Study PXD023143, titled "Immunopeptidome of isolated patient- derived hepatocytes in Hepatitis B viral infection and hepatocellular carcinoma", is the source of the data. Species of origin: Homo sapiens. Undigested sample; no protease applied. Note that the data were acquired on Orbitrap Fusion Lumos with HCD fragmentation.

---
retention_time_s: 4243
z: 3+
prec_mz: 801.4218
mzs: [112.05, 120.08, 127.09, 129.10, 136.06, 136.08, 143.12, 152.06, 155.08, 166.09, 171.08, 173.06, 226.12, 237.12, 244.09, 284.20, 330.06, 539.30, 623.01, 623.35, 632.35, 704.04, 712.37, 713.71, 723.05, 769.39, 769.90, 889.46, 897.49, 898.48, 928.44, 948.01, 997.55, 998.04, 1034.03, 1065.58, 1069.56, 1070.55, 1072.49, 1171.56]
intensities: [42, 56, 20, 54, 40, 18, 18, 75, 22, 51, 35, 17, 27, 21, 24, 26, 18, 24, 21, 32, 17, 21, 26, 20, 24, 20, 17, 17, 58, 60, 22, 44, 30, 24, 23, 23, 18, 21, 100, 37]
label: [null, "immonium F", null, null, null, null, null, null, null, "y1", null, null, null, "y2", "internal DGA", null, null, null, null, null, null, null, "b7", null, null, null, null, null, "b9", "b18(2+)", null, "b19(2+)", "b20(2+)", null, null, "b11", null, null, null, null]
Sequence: [Acetyl]-ASGNARIGKPAPDFKATAVVDGAF (highly likely)
Modifications: acetylation on the N-terminus; Formula: C107H168N30O33; Cleavages seen: 8 of 23; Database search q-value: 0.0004; Source protein: Peroxiredoxin-2 (PRDX2, P32119); Residues: 2-25; Organism: Homo sapiens; Order not shown by the fragments: A1-I7, G8-K9, P10-A11, P12-A18, D21-G22